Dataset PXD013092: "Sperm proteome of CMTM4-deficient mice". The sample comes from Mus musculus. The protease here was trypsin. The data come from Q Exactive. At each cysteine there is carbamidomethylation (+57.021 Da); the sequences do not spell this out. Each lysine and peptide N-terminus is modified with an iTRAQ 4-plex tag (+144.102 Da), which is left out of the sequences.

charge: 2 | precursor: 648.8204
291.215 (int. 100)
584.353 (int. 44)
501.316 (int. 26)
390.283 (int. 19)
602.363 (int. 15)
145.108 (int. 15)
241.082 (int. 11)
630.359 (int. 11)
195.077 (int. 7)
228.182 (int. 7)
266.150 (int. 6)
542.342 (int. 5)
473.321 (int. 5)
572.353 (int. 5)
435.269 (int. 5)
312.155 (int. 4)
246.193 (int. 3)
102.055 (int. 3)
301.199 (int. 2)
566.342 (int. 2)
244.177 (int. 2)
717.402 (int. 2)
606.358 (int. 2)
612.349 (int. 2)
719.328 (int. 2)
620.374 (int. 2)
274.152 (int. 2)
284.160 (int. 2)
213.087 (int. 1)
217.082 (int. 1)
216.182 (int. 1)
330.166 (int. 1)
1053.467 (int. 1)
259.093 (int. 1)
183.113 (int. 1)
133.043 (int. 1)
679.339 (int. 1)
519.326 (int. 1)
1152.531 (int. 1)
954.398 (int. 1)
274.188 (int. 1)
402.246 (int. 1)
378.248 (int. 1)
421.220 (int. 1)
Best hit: VVCDEN(deam)GSK
Match probability: 95%
Modified residues: deamidation on N6 | Monoisotopic mass: 1295.6271 Da | Precursor error: -0.7 ppm | Bond coverage: 6 of 8 | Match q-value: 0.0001 | Residues whose order the peaks leave open: C3-D4, E5-N6
Peak annotations:
Imm-E 102.06
Imm-C(cam) 133.04
cleaved tag 145.11
a1 216.18
b1 244.18
y1-NH3 274.19
y1 291.22
y2 378.25
y3 435.27
y5 679.34
y7 954.40
y8 1053.47